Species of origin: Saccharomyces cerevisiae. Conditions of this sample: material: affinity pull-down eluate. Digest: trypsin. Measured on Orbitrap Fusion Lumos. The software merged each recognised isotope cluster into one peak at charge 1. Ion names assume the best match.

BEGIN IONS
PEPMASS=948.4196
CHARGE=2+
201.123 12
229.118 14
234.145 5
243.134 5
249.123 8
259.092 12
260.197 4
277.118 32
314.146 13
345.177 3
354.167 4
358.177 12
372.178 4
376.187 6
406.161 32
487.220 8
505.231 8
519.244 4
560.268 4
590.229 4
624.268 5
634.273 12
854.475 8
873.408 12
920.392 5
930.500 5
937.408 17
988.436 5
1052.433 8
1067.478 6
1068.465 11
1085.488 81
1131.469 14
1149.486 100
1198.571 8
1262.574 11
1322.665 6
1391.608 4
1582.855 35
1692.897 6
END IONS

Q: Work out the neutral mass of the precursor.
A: Evaluating 2 × (m/z − 1.00728) gives 1894.825 Da.

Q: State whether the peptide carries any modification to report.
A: Yes. What should be reported: oxidation on M13.

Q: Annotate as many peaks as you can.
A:
a2 201.12
b2 229.12
y2 234.15
internal EL 243.13
internal FE-CO 249.12
internal EE 259.09
internal FE 277.12
internal GQQ 314.15
y3-H2O 345.18
internal EEL-H2O 354.17
b3-H2O 358.18
internal EEL 372.18
b3 376.19
internal FEE 406.16
b4-H2O 487.22
b4 505.23
internal FEEL 519.24
y5-CH4SO 560.27
y5 624.27
b5 634.27
y8-CH4SO 873.41
y8 937.41
y9-CH4SO 988.44
y9 1052.43
y10-CH4SO 1085.49
y10-H2O 1131.47
y10 1149.49
y11-CH4SO 1198.57
y11 1262.57
y12 1391.61

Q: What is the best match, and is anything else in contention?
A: EVFEELPDGQQNM(+15.99)ESK (prob. 0.99)